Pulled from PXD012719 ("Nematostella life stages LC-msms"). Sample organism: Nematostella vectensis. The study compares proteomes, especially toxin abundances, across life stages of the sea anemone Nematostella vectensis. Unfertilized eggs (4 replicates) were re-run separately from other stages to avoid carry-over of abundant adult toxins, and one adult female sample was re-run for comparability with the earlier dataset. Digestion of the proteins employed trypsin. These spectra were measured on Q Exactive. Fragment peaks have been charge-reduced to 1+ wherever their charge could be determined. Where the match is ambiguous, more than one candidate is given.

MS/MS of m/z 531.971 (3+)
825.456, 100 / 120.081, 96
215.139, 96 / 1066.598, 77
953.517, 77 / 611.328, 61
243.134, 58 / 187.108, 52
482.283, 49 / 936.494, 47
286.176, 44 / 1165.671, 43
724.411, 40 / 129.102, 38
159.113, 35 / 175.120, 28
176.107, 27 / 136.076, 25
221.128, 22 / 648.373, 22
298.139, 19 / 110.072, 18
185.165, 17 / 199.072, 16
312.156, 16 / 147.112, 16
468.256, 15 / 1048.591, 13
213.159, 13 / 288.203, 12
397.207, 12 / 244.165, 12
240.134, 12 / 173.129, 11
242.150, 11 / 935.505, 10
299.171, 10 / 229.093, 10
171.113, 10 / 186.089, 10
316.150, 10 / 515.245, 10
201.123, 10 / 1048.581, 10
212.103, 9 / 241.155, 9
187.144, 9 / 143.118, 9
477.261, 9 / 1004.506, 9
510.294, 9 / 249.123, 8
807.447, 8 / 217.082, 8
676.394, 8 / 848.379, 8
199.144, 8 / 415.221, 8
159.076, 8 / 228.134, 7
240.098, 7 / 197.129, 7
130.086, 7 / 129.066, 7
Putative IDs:
- IESVVLQTLEGHLR (99%)
Modifications: none | Molecular formula: C70H120N20O22 | Theoretical neutral mass: 1592.8886 Da | Share of listed intensity explained: 69% | Bonds covered: 10 of 13 | Neutral mass: 1592.891 Da | Peptide ends: one end was not made by the enzyme | Residues the ladder does not order: I1-E2, S3-V4, G11-H12
Fragment assignments:
  110.072 H immonium
  159.113 internal SV-CO
  175.120 y(1)
  185.165 internal VL-CO
  187.108 internal SV
  199.072 internal ES-H2O
  199.144 internal VV
  213.159 internal VL
  215.139 a(2)
  217.082 internal ES
  242.150 internal LQ
  243.134 b(2)
  286.176 internal SVV
  288.203 y(2)
  298.139 internal ESV-H2O
  312.156 b(3)-H2O
  316.150 internal ESV
  415.221 internal ESVV
  468.256 y(8)-H2O²⁺
  477.261 y(8)²⁺
  482.283 y(4)
  510.294 b(5)-H2O
  611.328 y(5)
  676.394 y(12)²⁺
  724.411 y(6)
  807.447 y(7)-H2O
  825.456 y(7)
  935.505 y(8)-H2O
  936.494 y(8)-NH3
  953.517 y(8)
  1048.591 y(9)-H2O
  1066.598 y(9)
  1165.671 y(10)